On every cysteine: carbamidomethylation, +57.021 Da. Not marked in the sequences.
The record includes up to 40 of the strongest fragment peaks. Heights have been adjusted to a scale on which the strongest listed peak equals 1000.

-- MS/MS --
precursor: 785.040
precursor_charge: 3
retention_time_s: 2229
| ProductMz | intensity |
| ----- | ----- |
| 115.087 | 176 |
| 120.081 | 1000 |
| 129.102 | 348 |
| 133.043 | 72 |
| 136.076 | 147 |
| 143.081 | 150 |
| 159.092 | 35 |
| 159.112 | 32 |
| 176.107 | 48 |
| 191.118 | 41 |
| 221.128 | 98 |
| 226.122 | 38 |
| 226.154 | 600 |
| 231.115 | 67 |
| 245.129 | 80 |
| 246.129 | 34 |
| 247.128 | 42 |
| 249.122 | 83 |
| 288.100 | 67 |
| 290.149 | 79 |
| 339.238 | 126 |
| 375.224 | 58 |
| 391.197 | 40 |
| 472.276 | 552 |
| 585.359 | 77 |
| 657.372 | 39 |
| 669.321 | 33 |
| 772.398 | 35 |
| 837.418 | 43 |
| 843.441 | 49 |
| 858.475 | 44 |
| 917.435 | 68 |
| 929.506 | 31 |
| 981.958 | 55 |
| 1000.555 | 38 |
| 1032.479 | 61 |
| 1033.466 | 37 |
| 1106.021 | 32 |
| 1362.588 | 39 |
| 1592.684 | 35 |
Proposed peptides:
  AAFTECCQAADKAACLLPKLD: 99%
PTMs: only the fixed ones | Bonds covered: 12 of 20 | Protein match: Albumin (ALB, P02768) | Organism: Homo sapiens | Order taken from the database: C7-K12, C15-L16, L20-D21
Labelled peaks: 115.087 [a2], 120.081 [imm(F)], 133.043 [imm(C(cam))], 143.081 [b2], 221.128 [int FT-CO], 226.154 [int PK], 231.115 [int FT-H2O], 247.128 [y2], 249.122 [int FT], 290.149 [b3], 339.238 [int LPK], 375.224 [y3], 391.197 [b4], 472.276 [y4], 585.359 [y5], 837.418 [y15 2+], 858.475 [y7], 917.435 [y16 2+], 929.506 [y8], 981.958 [y17 2+], 1000.555 [y9], 1032.479 [y18 2+], 1106.021 [y19 2+]

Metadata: The sample under study is from Homo sapiens. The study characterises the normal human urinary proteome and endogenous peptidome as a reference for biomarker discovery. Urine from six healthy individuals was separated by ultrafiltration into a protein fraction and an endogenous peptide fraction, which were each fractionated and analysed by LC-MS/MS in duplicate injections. Conditions of this sample: material: urine; clinical group: healthy; extract: protein fraction (ultrafiltration retentate, digested); fraction: fraction 6; method: LC-MS/MS, Q Exactive. Fragmentation type: HCD.